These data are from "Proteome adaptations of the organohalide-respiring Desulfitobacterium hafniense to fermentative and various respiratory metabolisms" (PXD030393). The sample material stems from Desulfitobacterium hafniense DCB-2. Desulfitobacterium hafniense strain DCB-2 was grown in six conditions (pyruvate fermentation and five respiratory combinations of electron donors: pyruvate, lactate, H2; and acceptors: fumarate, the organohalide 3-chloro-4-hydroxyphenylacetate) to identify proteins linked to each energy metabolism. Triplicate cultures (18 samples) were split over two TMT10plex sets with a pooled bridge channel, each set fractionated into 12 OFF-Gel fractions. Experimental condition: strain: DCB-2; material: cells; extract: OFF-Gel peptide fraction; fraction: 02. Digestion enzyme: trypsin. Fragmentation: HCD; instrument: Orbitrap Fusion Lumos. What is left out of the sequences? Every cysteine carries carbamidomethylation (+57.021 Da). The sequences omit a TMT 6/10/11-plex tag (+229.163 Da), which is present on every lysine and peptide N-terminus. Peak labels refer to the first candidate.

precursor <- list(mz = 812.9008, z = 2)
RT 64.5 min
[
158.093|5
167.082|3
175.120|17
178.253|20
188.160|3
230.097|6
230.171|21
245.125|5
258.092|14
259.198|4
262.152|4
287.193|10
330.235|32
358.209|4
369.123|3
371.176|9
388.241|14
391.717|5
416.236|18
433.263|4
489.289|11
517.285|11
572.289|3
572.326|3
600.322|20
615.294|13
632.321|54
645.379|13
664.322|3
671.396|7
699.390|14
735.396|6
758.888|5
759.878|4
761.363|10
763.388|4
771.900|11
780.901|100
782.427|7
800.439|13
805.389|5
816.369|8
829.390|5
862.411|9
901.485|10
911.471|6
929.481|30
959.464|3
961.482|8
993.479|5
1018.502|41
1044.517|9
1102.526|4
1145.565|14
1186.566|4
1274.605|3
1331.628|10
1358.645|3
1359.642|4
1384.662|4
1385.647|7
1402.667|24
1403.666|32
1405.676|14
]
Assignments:
* 175.120 = y1
* 262.152 = y2
* 632.321 = y5
* 761.363 = y6
* 862.411 = y7
* 961.482 = y8
* 287.193 = b1
* 416.236 = b2
* 517.285 = b3
* 664.322 = b4
* 763.388 = b5
* 993.479 = b7
* 158.093 = y1-17
* 245.125 = y2-17
* 358.209 = y3-17
* 615.294 = y5-17
* 1044.517 = y9-64
* 1145.565 = y10-64
* 1274.605 = y11-64
* 600.322 = b4-64
* 699.390 = b5-64
* 800.439 = b6-64
* 929.481 = b7-64
* 1186.566 = b9-64
* 259.198 = a1
* 388.241 = a2
* 489.289 = a3
* 735.396 = a5
* 780.901 = precursor-64^2
* 371.176 = int(PCL)
* 230.171 = tag ion
Rank 1: GETM(ox)VTEPCLSR
Estimated probability: 99%
PTMs: oxidation on M4
Theoretical neutral mass: 1623.7799 Da
Error: +4.4 ppm
Intensity explained: 58%
Cleavages seen: 9 of 11
Taxon: Desulfitobacterium hafniense
Observed mass: 1623.787 Da
Residues whose order the peaks leave open: P8-L10